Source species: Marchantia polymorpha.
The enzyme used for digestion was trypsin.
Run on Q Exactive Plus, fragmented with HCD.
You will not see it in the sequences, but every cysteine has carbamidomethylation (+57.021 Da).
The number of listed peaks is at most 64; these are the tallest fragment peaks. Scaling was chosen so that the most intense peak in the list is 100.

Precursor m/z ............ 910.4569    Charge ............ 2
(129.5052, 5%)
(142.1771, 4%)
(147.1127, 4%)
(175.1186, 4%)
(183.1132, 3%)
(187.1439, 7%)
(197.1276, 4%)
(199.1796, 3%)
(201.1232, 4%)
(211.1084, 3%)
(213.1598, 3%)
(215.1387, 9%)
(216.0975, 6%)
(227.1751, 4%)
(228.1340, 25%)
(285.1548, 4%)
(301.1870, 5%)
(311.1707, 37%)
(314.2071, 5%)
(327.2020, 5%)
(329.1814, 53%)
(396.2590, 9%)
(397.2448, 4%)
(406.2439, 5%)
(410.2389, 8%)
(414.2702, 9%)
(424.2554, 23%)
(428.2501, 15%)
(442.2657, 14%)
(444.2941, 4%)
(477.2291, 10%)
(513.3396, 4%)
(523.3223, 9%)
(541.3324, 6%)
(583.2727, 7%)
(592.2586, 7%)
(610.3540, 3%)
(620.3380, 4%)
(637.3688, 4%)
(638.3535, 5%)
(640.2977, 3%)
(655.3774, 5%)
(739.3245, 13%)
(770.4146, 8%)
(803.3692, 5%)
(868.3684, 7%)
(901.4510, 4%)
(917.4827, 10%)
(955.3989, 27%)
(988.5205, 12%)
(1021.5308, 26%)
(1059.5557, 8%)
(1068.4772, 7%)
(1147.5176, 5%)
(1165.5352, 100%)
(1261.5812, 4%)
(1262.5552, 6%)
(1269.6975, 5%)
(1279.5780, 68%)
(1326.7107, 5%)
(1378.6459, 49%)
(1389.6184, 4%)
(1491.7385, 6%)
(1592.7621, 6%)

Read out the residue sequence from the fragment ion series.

The precursor appears at m/z 910.4569 with charge 2+; its neutral mass is 1818.899 Da.

y series read C-terminus first; origin at water plus a proton (19.018):
y1 147.1127: +128.0949 = K
y? 477.2291: +330.1164 = a gap (residues unknown)
y? 592.2586: +115.0295 = D
y? 739.3245: +147.0659 = F
y? 868.3684: +129.0439 = E
y? 955.3989: +87.0305 = S
y? 1068.4772: +113.0783 = L/I
y? 1165.5352: +97.0580 = P
y? 1279.5780: +114.0428 = N
y? 1378.6459: +99.0679 = V
y? 1491.7385: +113.0926 = L/I
Spacing between the final y ion and MH+: 328.17 = a gap (residues unknown)

We read the b series from the N-terminus, starting from a proton (1.007):
b2 228.1340: +227.1267 = possibly A + R, or L/I + N, or Q + V
b3 329.1814: +101.0474 = T
b4 442.2657: +113.0843 = L/I
b5 541.3324: +99.0667 = V
b6 655.3774: +114.0450 = N

Result: [227.1267]TLVNPLSEFD[330.1164]K, incomplete where a mass is shown. Leu and Ile weigh the same, so both are written L.

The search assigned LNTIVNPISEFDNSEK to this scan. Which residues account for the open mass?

Gap 227.1267 -> LN (227.127)
Gap 330.1164 -> NSE (330.118)
Whole peptide: calculated 1818.900 Da, measured 1818.899.

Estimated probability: 0.99
Peak annotations: y1 at 147.1127, int(IS-H2O) at 183.1132, int(TI-CO) at 187.1439, int(TI-H2O) at 197.1276, int(IS) at 201.1232, b2-NH3 at 211.1084, int(IV) at 213.1598, int(TI) at 215.1387, int(NT) at 216.0975, b2 at 228.1340, a3 at 301.1870, b3-H2O at 311.1707, int(TIV) at 314.2071, int(IVN) at 327.2020, b3 at 329.1814, a4 at 414.2702, b4-H2O at 424.2554, int(NTIV) at 428.2501, b4 at 442.2657, y4 at 477.2291, a5 at 513.3396, b5-H2O at 523.3223, b5 at 541.3324, y10++ at 583.2727, y5 at 592.2586, b6-H2O at 637.3688, b6-NH3 at 638.3535, y11++ at 640.2977, b6 at 655.3774, y6 at 739.3245, y7 at 868.3684, p-H2O++ at 901.4510, y8 at 955.3989, y9 at 1068.4772, y10-H2O at 1147.5176, y10 at 1165.5352, y11-NH3 at 1262.5552, y11 at 1279.5780, y12 at 1378.6459, y13 at 1491.7385
Further peaks fit a co-eluting peptide: SGM(+15.99)SDGPLAAFGGPDGVIR (2+, m/z 910.43): y1 at 175.1186, y4 at 444.2941, y8 at 770.4146, y9 at 917.4827, y10 at 988.5205, y11 at 1059.5557, y13 at 1269.6975, y14 at 1326.7107